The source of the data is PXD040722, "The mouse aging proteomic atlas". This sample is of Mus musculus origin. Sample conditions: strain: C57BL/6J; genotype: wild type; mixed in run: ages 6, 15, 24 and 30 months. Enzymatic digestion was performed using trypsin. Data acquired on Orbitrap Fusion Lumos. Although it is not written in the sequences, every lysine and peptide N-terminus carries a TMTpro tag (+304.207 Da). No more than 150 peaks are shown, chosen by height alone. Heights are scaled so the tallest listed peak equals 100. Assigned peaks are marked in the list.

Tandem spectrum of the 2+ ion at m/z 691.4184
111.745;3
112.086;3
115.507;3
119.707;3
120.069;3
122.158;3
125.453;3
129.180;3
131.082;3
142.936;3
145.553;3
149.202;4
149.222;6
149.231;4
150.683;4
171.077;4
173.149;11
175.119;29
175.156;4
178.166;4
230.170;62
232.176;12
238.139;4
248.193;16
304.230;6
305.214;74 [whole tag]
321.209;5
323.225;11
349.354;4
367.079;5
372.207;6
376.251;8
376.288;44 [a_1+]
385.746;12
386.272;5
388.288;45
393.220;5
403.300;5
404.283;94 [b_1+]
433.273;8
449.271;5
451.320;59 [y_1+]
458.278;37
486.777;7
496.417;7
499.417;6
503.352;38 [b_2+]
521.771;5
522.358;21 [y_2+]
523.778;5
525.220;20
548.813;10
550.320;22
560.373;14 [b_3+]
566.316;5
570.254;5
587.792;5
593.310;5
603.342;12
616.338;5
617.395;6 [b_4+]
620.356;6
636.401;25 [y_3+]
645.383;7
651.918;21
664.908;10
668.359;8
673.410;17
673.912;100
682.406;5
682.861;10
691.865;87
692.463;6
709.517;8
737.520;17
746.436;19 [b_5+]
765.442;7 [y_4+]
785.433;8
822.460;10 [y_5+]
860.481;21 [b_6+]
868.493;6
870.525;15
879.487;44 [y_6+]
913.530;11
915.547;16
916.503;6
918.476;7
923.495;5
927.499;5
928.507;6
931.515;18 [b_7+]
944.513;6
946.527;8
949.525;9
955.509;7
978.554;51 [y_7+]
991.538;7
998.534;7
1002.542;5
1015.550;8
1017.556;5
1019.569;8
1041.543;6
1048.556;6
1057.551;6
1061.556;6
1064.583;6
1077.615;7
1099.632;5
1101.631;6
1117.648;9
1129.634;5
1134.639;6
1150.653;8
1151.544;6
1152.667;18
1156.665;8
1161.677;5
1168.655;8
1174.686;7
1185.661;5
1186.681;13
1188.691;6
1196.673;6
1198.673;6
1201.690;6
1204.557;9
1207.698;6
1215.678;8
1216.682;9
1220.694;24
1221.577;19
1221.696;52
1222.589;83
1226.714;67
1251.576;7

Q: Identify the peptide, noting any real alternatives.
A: VVGGENAK
How sure: confident, 99%

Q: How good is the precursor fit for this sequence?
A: The deviation from the calculated m/z of 691.4184 is 0.0 ppm.